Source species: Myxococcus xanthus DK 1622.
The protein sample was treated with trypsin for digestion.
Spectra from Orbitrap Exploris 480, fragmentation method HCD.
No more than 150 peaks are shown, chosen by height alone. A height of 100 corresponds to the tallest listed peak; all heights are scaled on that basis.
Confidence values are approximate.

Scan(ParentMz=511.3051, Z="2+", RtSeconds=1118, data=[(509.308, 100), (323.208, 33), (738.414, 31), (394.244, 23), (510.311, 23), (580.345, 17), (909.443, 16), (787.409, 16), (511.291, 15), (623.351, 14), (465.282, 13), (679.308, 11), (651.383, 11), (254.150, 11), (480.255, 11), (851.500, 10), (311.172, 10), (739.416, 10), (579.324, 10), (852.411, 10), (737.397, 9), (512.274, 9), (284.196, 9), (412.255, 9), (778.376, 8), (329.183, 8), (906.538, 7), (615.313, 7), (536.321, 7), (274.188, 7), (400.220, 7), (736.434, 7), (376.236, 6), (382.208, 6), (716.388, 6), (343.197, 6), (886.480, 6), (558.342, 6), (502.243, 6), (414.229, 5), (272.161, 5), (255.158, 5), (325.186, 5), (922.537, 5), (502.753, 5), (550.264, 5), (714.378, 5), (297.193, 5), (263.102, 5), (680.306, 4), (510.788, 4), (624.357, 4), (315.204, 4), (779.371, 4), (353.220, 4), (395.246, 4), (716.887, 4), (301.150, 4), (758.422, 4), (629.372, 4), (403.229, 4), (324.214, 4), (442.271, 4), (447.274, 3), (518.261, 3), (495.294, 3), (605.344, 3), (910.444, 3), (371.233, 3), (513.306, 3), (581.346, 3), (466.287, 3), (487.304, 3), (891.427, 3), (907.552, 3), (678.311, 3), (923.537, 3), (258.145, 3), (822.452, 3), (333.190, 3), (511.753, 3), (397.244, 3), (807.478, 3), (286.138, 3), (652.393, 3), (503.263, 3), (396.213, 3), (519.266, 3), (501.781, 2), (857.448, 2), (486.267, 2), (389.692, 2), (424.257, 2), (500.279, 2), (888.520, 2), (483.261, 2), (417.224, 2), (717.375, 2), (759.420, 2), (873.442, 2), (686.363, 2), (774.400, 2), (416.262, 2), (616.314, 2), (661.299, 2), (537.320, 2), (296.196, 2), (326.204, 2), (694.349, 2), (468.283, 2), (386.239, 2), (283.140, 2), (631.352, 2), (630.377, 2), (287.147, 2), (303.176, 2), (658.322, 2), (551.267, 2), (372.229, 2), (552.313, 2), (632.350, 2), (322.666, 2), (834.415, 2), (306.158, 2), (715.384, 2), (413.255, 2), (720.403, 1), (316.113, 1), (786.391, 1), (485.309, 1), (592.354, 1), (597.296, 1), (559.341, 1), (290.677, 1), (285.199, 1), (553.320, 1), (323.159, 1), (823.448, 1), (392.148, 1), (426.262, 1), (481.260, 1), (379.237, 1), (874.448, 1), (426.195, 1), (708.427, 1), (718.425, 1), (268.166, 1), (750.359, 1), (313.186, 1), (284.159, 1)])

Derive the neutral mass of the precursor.
1020.596 Da, from (m/z − 1.00728) × 2.

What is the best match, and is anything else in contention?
{"VALSAAPPKAP": "confident"}

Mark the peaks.
315.204 y3, 412.255 y4, 509.308 y5, 255.158 y5²⁺, 580.345 y6, 290.677 y6²⁺, 651.383 y7, 738.414 y8, 851.500 y9, 922.537 y10, 284.196 b3, 371.233 b4, 513.306 b6, 906.538 b10, 297.193 y3-H2O, 394.244 y4-H2O, 720.403 y8-H2O, 353.220 b4-H2O, 424.257 b5-H2O, 495.294 b6-H2O, 485.309 a6, 254.150 int(ALS-H2O), 272.161 int(ALS), 323.208 int(PPK), 343.197 int(ALSA), 285.199 b3 13C, 324.214 int(PPK) 13C, 395.246 y4-H2O 13C, 413.255 y4 13C, 510.311 y5 13C, 581.346 y6 13C, 739.416 y8 13C, 923.537 y10 13C